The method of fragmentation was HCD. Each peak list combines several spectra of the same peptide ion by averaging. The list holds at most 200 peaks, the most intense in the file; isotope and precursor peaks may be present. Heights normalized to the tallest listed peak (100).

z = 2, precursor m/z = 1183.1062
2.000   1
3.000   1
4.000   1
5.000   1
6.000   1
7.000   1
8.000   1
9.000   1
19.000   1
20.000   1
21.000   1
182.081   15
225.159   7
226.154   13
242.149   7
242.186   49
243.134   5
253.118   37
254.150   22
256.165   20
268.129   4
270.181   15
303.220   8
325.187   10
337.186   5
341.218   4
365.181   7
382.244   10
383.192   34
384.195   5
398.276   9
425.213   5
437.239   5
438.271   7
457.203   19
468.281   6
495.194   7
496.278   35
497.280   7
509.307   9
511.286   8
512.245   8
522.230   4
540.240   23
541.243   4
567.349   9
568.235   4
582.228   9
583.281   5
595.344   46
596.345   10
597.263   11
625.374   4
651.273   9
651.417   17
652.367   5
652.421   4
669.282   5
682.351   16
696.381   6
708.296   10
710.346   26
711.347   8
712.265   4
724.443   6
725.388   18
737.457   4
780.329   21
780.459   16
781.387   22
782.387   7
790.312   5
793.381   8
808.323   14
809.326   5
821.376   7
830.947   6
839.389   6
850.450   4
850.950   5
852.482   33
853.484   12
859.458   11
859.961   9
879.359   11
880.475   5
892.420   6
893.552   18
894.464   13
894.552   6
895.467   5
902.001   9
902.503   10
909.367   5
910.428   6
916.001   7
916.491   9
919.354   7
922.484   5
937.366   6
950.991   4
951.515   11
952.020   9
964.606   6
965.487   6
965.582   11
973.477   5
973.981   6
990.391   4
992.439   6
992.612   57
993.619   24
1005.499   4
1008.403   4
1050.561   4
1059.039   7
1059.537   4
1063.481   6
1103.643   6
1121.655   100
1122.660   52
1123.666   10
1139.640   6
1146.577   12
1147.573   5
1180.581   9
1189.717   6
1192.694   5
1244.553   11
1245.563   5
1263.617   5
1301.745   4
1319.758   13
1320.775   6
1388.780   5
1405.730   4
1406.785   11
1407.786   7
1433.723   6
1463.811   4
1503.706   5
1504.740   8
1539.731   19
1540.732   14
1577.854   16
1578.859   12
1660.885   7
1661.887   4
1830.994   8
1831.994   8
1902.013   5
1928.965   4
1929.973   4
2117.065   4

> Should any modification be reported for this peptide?
Yes. What should be reported: phosphorylation on T17.

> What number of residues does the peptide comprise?
It has 23 residues.

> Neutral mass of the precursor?
2364.198 Da, from (m/z − 1.00728) × 2.

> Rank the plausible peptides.
GVLKPGVELVEPTSGNT[+79.9663]GIALAY
Reliability: 95%

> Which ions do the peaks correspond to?
y1 = 182.081; GIA internal = 242.149; a3 = 242.186; y2 = 253.118; PGV internal = 254.150; ALA internal = 256.165; b3 = 270.181; KPGV internal = 382.244; PGVE internal = 383.192; PGVE internal 13C = 384.195; b4 = 398.276; y4 = 437.239; PTSGN internal = 457.203; PGVEL internal = 496.278; PGVEL internal 13C = 497.280; PGVELV internal = 595.344; PGVELV internal 13C = 596.345; b7 = 651.417; b7 13C = 652.421; b8 = 780.459; b17-98^2 = 830.947; b18-98^2 = 859.458; b18-98^2 13C = 859.961; b9 = 893.552; b9 13C = 894.552; b19-98^2 = 916.001; b19-98^2 13C = 916.491; b20-98^2 = 951.515; b20-98^2 13C = 952.020; a10 = 964.606; b10 = 992.612; b10 13C = 993.619; b11-18 = 1103.643; b11 = 1121.655; b11 13C = 1122.660; b11 13C2 = 1123.666; y12-98 = 1146.577; y12-98 13C = 1147.573; y12 = 1244.553; y12 13C = 1245.563; b13-18 = 1301.745; b13 = 1319.758; b13 13C = 1320.775; b14-18 = 1388.780; b14 = 1406.785; b14 13C = 1407.786; b15 = 1463.811; b16 = 1577.854; b16 13C = 1578.859; b17-98 = 1660.885; b17-98 13C = 1661.887; b19-98 = 1830.994; b19-98 13C = 1831.994; b19 = 1928.965; b19 13C = 1929.973

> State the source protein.
Cysteine synthase A (cysK, P0ABK5), residues 57 to 79.

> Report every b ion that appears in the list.
b3, b4, b7, b8, b9, b10, b11, b13, b14, b15, b16 and b19.

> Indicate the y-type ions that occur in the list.
y1, y2, y4 and y12.